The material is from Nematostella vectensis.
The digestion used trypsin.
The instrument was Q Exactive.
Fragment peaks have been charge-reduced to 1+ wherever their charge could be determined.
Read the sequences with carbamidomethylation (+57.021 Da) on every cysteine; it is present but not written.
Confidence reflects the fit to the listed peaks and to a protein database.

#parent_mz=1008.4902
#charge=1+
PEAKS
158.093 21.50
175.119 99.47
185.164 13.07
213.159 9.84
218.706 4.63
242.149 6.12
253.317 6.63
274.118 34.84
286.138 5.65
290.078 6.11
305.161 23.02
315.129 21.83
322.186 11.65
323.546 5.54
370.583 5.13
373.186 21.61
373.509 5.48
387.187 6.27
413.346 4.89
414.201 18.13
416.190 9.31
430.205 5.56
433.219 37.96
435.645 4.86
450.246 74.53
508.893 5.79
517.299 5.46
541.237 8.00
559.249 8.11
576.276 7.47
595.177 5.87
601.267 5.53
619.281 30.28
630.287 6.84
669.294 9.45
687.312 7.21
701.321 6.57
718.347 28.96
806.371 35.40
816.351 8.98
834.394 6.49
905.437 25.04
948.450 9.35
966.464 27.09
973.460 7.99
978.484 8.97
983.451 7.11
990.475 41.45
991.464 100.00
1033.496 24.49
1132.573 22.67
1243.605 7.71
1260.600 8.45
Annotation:
| m/z | ion |
|---|---|
| 991.464 | precursor-NH3 |
| 175.119 | y1 |
| 450.246 | y3 |
| 990.475 | precursor-H2O |
| 274.118 | b2 |
| 619.281 | y5-NH3 |
| 718.347 | y6-NH3 |
| 315.129 | int(GEQ) |
| 373.186 | b3 |
| 414.201 | int(VGEQ) |
| 322.186 | y2 |
| 669.294 | b6-H2O |
| 559.249 | b5 |
| 541.237 | b5-H2O |
| 687.312 | b6 |
| 286.138 | int(VGE) |
| 430.205 | b4 |
Proposed sequence: SWVGEQFR
Conf.: 0.99
Mods: none; Molecular formula: C46H65N13O13; Mass error: +0.4 ppm; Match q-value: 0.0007; Protein's organism: Nematostella vectensis; Order not shown by the fragments: S1-W2